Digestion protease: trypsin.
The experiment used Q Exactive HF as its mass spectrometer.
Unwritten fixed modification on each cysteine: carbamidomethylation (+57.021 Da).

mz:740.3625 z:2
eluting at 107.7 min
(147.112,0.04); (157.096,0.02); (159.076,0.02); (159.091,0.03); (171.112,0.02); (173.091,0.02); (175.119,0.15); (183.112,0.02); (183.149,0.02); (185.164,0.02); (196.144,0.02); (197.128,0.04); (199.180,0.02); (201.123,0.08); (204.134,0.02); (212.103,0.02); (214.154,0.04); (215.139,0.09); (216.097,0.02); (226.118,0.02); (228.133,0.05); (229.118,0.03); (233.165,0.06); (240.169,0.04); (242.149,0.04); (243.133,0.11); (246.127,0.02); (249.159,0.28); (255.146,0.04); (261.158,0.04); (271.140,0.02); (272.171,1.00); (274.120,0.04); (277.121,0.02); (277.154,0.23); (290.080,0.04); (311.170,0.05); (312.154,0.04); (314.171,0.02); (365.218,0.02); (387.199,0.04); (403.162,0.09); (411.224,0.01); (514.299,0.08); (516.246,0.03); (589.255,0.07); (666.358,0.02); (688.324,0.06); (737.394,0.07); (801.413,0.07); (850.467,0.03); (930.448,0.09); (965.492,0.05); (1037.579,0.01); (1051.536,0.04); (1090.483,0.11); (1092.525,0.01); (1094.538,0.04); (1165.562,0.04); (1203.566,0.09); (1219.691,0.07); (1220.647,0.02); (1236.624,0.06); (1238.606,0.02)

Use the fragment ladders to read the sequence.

The precursor sits at m/z 740.3625 with charge 2+, so the neutral mass is 1478.710 Da.

y series read C-terminus first; origin at water plus a proton (19.018):
y1 175.119: +156.101 = R
y2 272.171: +97.052 = P
y3 387.199: +115.028 = D
y5 589.255: +202.056 = maybe D + S; order not shown
y6 688.324: +99.069 = V
y7 801.413: +113.089 = L/I
y8 930.448: +129.035 = E
y9 1090.483: +160.035 = C(+57.02)
y10 1203.566: +113.083 = L/I
The gap from the last y ion to the whole peptide (MH+) is 276.15, which corresponds to maybe L/I + Y; order not shown

Reading, N- to C-terminus: [gap 276.15]LCELV[gap 202.056]DPR (unresolved stretches are given as masses). L is written for L/I.

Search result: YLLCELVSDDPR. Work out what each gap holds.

YL accounts for the 276.15 gap (calc. 276.147).
SD accounts for the 202.056 gap (calc. 202.059).
Peptide mass: 1478.708 Da (calculated).

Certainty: 99%
Fragment annotation:
  272.171 y2
  249.159 a2
  277.154 b2
  175.119 y1
  243.133 internal-EL
  1090.483 y9
  930.448 y8
  403.162 internal-LCE
  1203.566 y10
  215.139 internal-EL-CO
  801.413 y7
  589.255 y5
  688.324 y6
  274.120 internal-LC
  290.080 internal-CE
  255.146 y2-NH3
  387.199 y3
  516.246 internal-LLCE
  246.127 internal-LC-CO